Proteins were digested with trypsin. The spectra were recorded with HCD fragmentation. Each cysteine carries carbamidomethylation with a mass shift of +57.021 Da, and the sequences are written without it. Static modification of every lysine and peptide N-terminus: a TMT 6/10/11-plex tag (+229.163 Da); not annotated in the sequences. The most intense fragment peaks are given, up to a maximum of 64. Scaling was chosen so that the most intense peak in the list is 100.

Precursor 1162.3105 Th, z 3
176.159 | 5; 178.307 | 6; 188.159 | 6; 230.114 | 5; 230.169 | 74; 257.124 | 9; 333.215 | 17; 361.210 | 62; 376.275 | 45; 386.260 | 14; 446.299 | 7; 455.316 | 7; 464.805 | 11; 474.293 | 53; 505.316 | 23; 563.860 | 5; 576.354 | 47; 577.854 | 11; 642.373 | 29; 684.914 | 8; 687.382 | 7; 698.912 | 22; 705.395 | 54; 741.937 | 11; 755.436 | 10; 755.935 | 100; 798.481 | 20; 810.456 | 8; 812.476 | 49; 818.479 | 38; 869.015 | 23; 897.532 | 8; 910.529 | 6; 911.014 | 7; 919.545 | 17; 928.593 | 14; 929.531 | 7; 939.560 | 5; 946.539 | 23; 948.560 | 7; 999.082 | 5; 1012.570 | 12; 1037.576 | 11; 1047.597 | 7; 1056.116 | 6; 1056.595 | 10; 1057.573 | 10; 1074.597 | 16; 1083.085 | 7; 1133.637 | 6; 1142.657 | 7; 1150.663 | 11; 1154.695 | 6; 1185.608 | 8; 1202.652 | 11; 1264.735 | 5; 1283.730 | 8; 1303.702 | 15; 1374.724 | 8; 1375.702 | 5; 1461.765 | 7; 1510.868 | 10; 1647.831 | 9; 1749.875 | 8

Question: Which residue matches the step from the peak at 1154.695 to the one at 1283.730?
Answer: Observed 129.035, residue mass 129.043, matched to glutamate (E).

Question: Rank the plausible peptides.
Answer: MIPKPEEINLLTGESATQQQIEAEK
Confidence in the match: 99%

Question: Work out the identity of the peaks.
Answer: 376.275 y1+, 505.316 y2+, 576.354 y3+, 705.395 y4+, 818.479 y5+, 946.539 y6+, 1074.597 y7+, 1202.652 y8+, 1303.702 y9+, 1374.724 y10+, 1461.765 y11+, 1647.831 y13+, 361.210 b1+, 474.293 b2+, 928.593 b4+, 464.805 b4++, 1154.695 b6+, 577.854 b6++, 1283.730 b7+, 642.373 b7++, 698.912 b8++, 1510.868 b9+, 755.935 b9++, 812.476 b10++, 869.015 b11++, 919.545 b12++, 1012.570 b14++, 687.382 y4-H2O+, 1056.595 y7-H2O+, 1057.573 y7-NH3+, 910.529 b12-H2O++, 1083.085 b16-NH3++, 333.215 a1+, 446.299 a2+, 230.114 internal-TQ, 257.124 internal-QQ, 455.316 internal-PK, 810.456 internal-PKPEE, 230.169 whole tag

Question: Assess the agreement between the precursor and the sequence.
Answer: Theoretical m/z = 1162.3107, thus error = -0.2 ppm.

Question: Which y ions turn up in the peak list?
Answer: y1, y2, y3, y4, y5, y6, y7, y8, y9, y10, y11 and y13.